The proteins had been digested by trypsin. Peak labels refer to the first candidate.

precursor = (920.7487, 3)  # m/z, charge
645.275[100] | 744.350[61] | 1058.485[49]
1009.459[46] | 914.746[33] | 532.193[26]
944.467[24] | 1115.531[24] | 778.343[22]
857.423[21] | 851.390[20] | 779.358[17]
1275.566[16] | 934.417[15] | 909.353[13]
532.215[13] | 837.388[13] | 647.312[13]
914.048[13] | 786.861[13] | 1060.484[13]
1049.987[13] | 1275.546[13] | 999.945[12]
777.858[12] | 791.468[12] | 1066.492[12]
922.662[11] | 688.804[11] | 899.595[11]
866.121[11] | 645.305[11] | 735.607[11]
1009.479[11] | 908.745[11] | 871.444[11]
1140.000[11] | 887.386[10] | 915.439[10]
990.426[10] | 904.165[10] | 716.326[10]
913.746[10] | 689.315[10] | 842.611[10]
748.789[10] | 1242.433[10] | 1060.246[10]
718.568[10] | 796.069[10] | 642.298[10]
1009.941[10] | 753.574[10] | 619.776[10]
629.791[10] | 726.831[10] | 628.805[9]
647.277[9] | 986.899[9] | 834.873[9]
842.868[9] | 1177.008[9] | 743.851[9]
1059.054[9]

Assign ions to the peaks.
y3	532.19
y4	645.28
y5	744.35
y6	857.42
y7	944.47
y10	1275.57
y11++	688.80
y16++	990.43
b11++	642.30
b14++	786.86
b15++	851.39
b19++	1058.49
b14-H2O++	777.86
b14-NH3++	778.34
b15-NH3++	842.87
b18-H2O++	999.95
b19-NH3++	1049.99
p-H2O+++	914.75

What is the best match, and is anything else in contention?
1. ERPTPSLNNNC[Carbamidomethyl]TTSEDSLVLY[Phospho]NR (0.99)

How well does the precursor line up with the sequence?
Calc. m/z 920.7480, error +0.8 ppm.

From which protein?
Bifunctional glutamate/proline--tRNA ligase (EPRS1, P07814), residues 734 to 756.

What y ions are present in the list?
y3, y4, y5, y6, y7, y10, y11 and y16.

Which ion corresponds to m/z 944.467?
The peak at m/z 944.467 belongs to y7, i.e. the last 7 residues (SLVLYNR), charge 1+.